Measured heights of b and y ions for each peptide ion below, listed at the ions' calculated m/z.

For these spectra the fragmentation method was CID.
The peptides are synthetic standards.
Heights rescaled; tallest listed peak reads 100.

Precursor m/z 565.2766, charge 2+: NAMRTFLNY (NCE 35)
182.081 14 y1
186.087 6 b2
237.118 4 b4(2+)
296.124 42 y2
317.128 7 b3
409.208 18 y3
417.718 4 b7(2+)
473.229 13 b4
474.740 100 b8(2+)
508.255 3 y8(2+)
556.277 38 y4
574.277 6 b5
657.324 7 y5
721.345 26 b6
813.425 19 y6
834.429 74 b7
944.466 25 y7
948.472 29 b8

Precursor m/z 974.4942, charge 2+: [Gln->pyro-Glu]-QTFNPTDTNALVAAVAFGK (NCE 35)
351.203 13 y3
422.240 48 y4
438.271 1 y9(2+)
473.790 1 y10(2+)
474.198 16 b4
521.308 23 y5
530.811 2 y11(2+)
571.251 4 b5
581.335 1 y12(2+)
592.345 24 y6
638.848 6 y13(2+)
663.382 71 y7
672.299 17 b6
689.372 10 y14(2+)
737.899 100 y15(2+)
762.451 37 y8
787.326 10 b7
794.920 39 y16(2+)
868.454 10 y17(2+)
875.535 29 y9
888.373 28 b8
918.978 5 y18(2+)
946.572 42 y10
1002.416 3 b9
1060.615 27 y11
1073.453 35 b10
1161.663 43 y12
1186.537 20 b11
1276.690 25 y13
1285.606 42 b12
1356.643 15 b13
1377.737 4 y14
1427.680 16 b14
1474.790 32 y15
1526.749 25 b15
1597.786 11 b16
1744.854 8 b17
1801.875 2 b18

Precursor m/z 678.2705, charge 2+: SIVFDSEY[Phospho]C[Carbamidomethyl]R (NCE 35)
201.123 5 b2
300.192 17 b3
335.150 5 y2
397.631 1 y5(2+)
447.260 9 b4
455.144 1 y6(2+)
528.678 11 y7(2+)
562.287 13 b5
578.179 100 y3
634.755 9 y9(2+)
649.319 19 b6
707.222 10 y4
778.362 5 b7
794.254 36 y5
909.281 48 y6
1021.391 4 b8
1056.349 62 y7
1155.418 17 y8
1181.422 3 b9

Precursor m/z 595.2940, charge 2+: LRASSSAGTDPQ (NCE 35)
244.129 50 y2
270.192 1 b2
359.156 11 y3
428.262 1 b4
460.204 1 y4
473.733 2 b10(2+)
515.294 2 b5
517.225 7 y5
522.259 3 b11(2+)
588.262 2 y6
602.326 2 b6
673.363 12 b7
675.294 2 y7
730.384 3 b8
762.326 2 y8
831.432 17 b9
920.396 3 y10
946.459 100 b10
1043.512 2 b11

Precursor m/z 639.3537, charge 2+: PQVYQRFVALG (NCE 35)
226.119 9 b2
260.160 4 y3
325.187 5 b3
331.703 1 y6(2+)
359.229 4 y4
386.709 3 b6(2+)
395.732 1 y7(2+)
460.243 12 b7(2+)
477.264 1 y8(2+)
488.250 5 b4
506.297 5 y5
509.777 32 b8(2+)
545.296 100 b9(2+)
590.827 9 y10(2+)
601.838 79 b10(2+)
616.309 29 b5
662.398 7 y6
772.410 5 b6
790.457 11 y7
919.478 5 b7
953.520 14 y8
1018.547 16 b8
1052.589 20 y9
1089.584 8 b9

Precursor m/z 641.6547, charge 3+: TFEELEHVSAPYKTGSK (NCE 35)
249.123 5 b2
378.166 1 b3
390.716 4 y7(2+)
392.214 1 y4
426.235 1 y8(2+)
507.209 2 b4
519.285 2 y10(2+)
520.309 2 y5
536.751 2 b9(2+)
587.814 3 y11(2+)
620.293 9 b5
620.796 2 b11(2+)
652.336 2 y12(2+)
683.372 2 y6
708.878 8 y13(2+)
773.399 18 y14(2+)
780.425 9 y7
837.920 100 y15(2+)
851.462 2 y8
911.455 5 y16(2+)
938.494 3 y9
985.463 1 b8
1143.532 2 b10

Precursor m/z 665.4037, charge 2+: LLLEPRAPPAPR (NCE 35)
227.175 6 b2
272.172 3 y2
340.259 2 b3
343.209 1 y3
382.730 1 y7(2+)
431.256 100 y8(2+)
440.262 3 y4
469.302 2 b4
537.314 21 y5
552.320 4 y10(2+)
608.352 18 y6
722.456 6 b6
793.493 6 b7
861.505 3 y8
990.548 2 y9
1058.636 17 b10
1155.688 5 b11

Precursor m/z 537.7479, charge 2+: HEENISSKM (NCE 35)
226.612 2 y4(2+)
255.601 2 b4(2+)
267.109 57 b2
278.153 23 y2
312.143 3 b5(2+)
355.659 4 b6(2+)
365.185 19 y3
396.151 9 b3
399.175 11 b7(2+)
452.217 32 y4
463.222 9 b8(2+)
510.194 28 b4
565.301 6 y5
623.278 96 b5
679.344 14 y6
710.310 61 b6
797.342 100 b7
808.387 60 y7
925.437 29 b8
937.430 43 y8

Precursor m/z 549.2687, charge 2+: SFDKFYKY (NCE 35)
182.081 54 y1
235.108 9 b2
310.176 8 y2
310.658 37 y4(2+)
350.135 6 b3
374.705 2 y5(2+)
394.684 1 b6(2+)
432.219 9 y6(2+)
458.732 55 b7(2+)
473.239 6 y3
478.230 6 b4
505.753 8 y7(2+)
620.308 11 y4
625.298 8 b5
748.403 9 y5
788.361 30 b6
863.430 22 y6
916.456 100 b7

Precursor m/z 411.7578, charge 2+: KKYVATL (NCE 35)
132.102 4 y1
233.150 10 y2
304.187 2 y3
346.211 8 b6(2+)
403.255 100 y4
519.329 3 b4
566.318 1 y5
590.366 9 b5
691.414 8 b6
694.413 6 y6